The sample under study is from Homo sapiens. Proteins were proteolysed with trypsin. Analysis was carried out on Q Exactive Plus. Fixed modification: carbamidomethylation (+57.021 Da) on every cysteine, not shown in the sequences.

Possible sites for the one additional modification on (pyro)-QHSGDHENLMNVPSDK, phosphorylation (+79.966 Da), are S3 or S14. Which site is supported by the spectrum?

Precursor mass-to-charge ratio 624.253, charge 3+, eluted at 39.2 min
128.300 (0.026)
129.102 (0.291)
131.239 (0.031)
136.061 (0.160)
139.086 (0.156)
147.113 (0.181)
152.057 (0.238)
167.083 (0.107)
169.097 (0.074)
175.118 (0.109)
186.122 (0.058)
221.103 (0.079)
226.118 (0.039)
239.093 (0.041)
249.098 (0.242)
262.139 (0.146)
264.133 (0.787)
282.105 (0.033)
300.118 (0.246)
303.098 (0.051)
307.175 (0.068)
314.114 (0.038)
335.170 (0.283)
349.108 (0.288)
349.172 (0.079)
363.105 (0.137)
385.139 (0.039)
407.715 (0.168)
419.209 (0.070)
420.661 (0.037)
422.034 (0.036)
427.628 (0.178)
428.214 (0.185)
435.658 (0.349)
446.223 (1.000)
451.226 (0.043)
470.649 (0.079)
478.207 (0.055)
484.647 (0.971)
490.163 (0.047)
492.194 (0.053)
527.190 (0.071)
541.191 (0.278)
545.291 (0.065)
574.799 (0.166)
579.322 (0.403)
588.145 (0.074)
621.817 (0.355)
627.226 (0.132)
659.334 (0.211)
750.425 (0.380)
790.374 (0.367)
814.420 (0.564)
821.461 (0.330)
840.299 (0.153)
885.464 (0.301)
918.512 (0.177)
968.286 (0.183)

It sits on S3: (pyro)-QHS(ph)GDHENLMNVPSDK. The observation of y4 at 446.223, b8^2 at 484.647 and y7 at 790.374 is consistent with S3 and inconsistent with S14.

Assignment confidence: firm
Ion assignments: 129.102 is y1-H2O, 147.113 is y1, 221.103 is a2, 249.098 is b2, 262.139 is y2, 300.118 is internal PSD, 314.114 is b6-H3PO4^2, 349.172 is y3, 363.105 is b6^2, 427.628 is b7^2, 428.214 is y4-H2O, 435.658 is b8-H3PO4^2, 446.223 is y4, 484.647 is b8^2, 490.163 is b5-H3PO4, 492.194 is b9-H3PO4^2, 541.191 is b9^2, 545.291 is y5, 588.145 is b5, 627.226 is b6-H3PO4, 659.334 is y6, 790.374 is y7, 968.286 is b8